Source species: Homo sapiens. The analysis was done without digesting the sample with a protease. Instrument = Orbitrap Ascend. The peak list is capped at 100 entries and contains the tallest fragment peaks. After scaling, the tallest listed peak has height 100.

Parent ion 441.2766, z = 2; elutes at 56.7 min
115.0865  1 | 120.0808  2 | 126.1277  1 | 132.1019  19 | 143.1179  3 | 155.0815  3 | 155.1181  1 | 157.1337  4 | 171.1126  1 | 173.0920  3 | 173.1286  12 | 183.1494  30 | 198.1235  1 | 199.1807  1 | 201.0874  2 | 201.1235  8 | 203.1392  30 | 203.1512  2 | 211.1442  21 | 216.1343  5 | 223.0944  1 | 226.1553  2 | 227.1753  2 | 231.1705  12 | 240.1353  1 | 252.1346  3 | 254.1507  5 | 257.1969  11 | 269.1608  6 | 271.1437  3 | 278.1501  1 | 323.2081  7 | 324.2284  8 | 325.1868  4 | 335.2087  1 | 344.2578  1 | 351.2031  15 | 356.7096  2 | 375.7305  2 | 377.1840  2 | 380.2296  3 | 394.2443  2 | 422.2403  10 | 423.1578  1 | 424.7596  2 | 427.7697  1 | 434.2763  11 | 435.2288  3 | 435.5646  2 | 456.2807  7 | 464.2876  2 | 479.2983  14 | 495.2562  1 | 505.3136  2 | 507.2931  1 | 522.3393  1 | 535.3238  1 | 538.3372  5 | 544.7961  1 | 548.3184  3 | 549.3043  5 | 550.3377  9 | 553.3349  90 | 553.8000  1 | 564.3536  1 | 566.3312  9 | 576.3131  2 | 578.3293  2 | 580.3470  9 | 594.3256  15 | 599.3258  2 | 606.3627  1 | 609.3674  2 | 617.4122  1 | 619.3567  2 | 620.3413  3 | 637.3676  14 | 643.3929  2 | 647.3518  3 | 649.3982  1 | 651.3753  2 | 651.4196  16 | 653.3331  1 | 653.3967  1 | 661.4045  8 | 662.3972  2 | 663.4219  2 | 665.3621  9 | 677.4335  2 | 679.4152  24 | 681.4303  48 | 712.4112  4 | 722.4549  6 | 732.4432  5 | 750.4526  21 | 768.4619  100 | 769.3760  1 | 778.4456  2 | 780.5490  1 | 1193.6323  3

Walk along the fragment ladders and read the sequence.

Given a precursor m/z of 441.2766 and a charge of 2+, the neutral mass equals 880.539 Da.

y ions read from the C-terminal end; the starting point is water plus a proton (19.018):
y1 132.1019: +113.0841 = L/I
y2 203.1392: +71.0373 = A
y ion 456.2807: +253.1415 = possibly P + R (order not shown)
y ion 553.3349: +97.0542 = P
y ion 681.4303: +128.0954 = K
y ion 768.4619: +87.0316 = S
From the final y ion to the full peptide (MH+): 113.08 = L/I

The b series is read from the N-terminus and starts from a proton (1.007):
b2 201.1235: +200.1162 = possibly L/I + S, or T + V (order not shown)
b ion 580.3470: +379.2235 = a gap that this step does not resolve
b ion 679.4152: +99.0682 = V
b ion 750.4526: +71.0374 = A
Remainder from the last b ion to MH+ minus water: 113.08 = L/I

b 580.3470 plus y 456.2807 differs from the neutral mass plus two protons by 154.07 = possibly G + P (order not shown)

Result: LSKP[154.07]VAL, incomplete where a mass is shown. Any L could be I.

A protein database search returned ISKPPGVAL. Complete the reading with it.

154.07 Da is PG, whose residues add up to 154.074.
Its calculated mass is 880.538 Da, and the precursor gives 880.539.

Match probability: 99%
Peak annotations:
y8 768.46
y6 553.33
y7 681.43
y2 203.14
b7 679.42
b8 750.45
y1 132.10
a7 651.42
internal PPGV 351.20
a2 173.13
internal PPGVA 422.24
b6 580.35
b2 201.12
b7-18 661.40
internal KPP 323.21
y5 456.28
a8 722.45
b8-18 732.44
internal SK 216.13
internal PGV 254.15
internal PGVA 325.19
internal PPG 252.13
internal KPPG 380.23
internal VA-28 143.12
internal PG 155.08
b5-18 505.31
b8^2+ 375.73
internal KP 226.16
internal SK-18 198.12
internal VA 171.11